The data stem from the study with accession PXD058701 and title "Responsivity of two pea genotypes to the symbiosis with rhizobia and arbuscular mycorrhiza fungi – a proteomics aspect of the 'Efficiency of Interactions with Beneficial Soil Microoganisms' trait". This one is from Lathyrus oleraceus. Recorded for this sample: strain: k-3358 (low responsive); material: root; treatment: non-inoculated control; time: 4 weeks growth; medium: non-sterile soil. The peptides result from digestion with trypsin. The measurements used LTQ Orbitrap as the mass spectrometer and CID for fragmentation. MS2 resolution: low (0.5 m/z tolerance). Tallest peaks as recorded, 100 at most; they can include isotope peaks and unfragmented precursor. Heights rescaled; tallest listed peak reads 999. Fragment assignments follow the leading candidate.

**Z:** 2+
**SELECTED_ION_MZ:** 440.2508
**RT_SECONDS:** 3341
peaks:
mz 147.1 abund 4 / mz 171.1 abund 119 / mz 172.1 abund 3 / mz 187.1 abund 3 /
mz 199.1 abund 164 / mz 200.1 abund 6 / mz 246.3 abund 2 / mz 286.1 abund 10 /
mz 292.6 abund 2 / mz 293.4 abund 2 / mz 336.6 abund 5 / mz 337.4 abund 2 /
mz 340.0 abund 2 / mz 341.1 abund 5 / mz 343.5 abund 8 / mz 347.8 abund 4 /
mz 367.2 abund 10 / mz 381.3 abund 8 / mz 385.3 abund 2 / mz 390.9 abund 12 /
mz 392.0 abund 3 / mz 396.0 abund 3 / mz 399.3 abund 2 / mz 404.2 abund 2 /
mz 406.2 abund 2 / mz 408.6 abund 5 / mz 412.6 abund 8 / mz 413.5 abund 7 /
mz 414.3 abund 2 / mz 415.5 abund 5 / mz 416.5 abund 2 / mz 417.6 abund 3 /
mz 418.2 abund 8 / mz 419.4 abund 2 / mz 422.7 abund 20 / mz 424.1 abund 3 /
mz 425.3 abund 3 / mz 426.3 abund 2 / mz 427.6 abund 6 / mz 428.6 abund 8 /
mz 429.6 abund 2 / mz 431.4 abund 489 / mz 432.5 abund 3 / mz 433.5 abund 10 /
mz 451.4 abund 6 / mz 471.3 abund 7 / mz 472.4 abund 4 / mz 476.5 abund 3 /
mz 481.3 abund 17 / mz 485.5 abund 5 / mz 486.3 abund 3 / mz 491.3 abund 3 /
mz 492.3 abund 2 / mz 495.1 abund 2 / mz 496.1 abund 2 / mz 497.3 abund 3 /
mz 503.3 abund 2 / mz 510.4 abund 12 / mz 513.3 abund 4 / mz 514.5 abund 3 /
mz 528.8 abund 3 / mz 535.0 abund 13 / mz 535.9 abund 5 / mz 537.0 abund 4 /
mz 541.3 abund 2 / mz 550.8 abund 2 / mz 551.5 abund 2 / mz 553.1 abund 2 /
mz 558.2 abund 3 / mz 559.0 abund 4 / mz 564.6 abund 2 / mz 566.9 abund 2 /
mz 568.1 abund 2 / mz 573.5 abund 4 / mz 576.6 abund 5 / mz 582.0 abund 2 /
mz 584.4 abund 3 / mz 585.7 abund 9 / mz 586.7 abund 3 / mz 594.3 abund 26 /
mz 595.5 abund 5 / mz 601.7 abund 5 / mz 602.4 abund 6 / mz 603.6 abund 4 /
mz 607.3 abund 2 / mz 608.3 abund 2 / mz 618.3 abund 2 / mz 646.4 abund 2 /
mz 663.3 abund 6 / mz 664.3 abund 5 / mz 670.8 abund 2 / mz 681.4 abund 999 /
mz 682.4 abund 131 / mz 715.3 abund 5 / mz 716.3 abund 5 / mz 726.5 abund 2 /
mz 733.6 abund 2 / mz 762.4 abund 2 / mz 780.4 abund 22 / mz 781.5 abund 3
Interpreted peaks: y5 (594.3), y6 +S (681.4), y7 +V (780.4), b2 +VV (199.1), a2 (171.1), prec-H2O 2+ (431.4), y5 iso1 (595.5), y6 iso1 (682.4), y7 iso1 (781.5)
Hits:
1. VVSINGYK (99%)
Modified residues: none
Chemical formula: C40H66N10O12
Theoretical neutral mass: 878.4862 Da
Mass error: +1.0 ppm
Intensity explained: 83%
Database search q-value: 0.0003